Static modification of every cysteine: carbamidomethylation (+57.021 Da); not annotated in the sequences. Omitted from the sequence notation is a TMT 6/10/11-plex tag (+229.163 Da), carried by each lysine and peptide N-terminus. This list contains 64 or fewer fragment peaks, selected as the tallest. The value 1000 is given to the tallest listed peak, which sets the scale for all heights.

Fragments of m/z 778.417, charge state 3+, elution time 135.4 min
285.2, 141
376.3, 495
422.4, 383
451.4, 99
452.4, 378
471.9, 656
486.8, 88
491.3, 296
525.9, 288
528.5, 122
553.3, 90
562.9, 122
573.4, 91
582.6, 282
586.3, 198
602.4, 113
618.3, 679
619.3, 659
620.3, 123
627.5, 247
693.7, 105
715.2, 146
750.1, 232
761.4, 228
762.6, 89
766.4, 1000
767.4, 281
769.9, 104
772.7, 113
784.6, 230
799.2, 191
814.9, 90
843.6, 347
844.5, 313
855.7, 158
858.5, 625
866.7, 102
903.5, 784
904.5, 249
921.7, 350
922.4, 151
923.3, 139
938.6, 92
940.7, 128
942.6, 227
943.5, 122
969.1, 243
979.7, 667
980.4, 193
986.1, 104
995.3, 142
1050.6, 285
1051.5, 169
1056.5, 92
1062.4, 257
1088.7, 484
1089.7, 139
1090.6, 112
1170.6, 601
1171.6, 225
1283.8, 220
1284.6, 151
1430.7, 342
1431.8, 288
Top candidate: DICPQVLDLFHFQDK (confidence 99%)
Mods: only the fixed ones | Calculated mass: 2332.2291 Da | Explained intensity: 67% | Bond coverage: 13 of 14 | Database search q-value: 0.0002 | From protein: Transport and Golgi organization protein 6 homolog (TANGO6, Q9C0B7) | Residues: 373-387 | Species: Homo sapiens | Measured neutral mass: 2332.229 Da | Order taken from the database: P4-Q5
Peak assignments:
  376.3 y1
  422.4 b5++
  452.4 y5++
  471.9 b6++
  491.3 y2
  525.9 y6++
  528.5 b7++
  582.6 y7++
  618.3 b3
  619.3 y3
  620.3 y3 13C
  766.4 y4
  767.4 y4 13C
  772.7 precursor-H2O+++
  784.6 b11++
  843.6 b5
  903.5 y5
  904.5 y5 13C
  921.7 b13++
  938.6 y13++
  942.6 b6
  943.5 b6 13C
  979.7 b14++
  986.1 y14-H2O++
  995.3 y14++
  1050.6 y6
  1051.5 y6 13C
  1170.6 b8
  1171.6 b8 13C
  1283.8 b9
  1284.6 b9 13C
  1430.7 b10
  1431.8 b10 13C

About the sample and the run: Source organism: Homo sapiens. Experimental condition: fraction: 17. The digestion used trypsin. Instrument and fragmentation method: Orbitrap Fusion Lumos, CID. Fragments were measured at unit resolution, so match them within 0.5 m/z.